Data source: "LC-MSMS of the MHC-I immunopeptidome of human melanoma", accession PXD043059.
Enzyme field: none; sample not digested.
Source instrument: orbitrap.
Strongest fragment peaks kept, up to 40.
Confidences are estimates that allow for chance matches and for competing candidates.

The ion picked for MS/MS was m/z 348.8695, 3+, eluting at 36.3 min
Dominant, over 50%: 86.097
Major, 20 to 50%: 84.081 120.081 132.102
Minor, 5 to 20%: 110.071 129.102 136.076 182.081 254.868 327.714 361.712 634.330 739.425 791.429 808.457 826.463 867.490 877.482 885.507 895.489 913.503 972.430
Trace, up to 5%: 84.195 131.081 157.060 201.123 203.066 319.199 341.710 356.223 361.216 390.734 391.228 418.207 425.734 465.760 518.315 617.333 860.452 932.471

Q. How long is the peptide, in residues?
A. 9 residues in total.

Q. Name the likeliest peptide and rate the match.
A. KLRHFGSSL
Reliability: confident, 99%

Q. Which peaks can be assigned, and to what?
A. 84.081 [immonium K-NH3], 86.097 [immonium L/I], 110.071 [immonium H], 120.081 [immonium F], 132.102 [y1+], 201.123 [y2-H2O+], 341.710 [b5++], 361.216 [b6-H2O++], 361.712 [b6-NH3++], 518.315 [b4-NH3+], 739.425 [b6+], 808.457 [b7-H2O+], 826.463 [b7+], 885.507 [a8+], 895.489 [b8-H2O+], 913.503 [b8+]

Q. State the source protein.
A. Semaphorin-4F (SEMA4F, O95754), residues 390 to 398.

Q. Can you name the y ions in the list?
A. y1.

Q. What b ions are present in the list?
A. b5, b6, b7 and b8.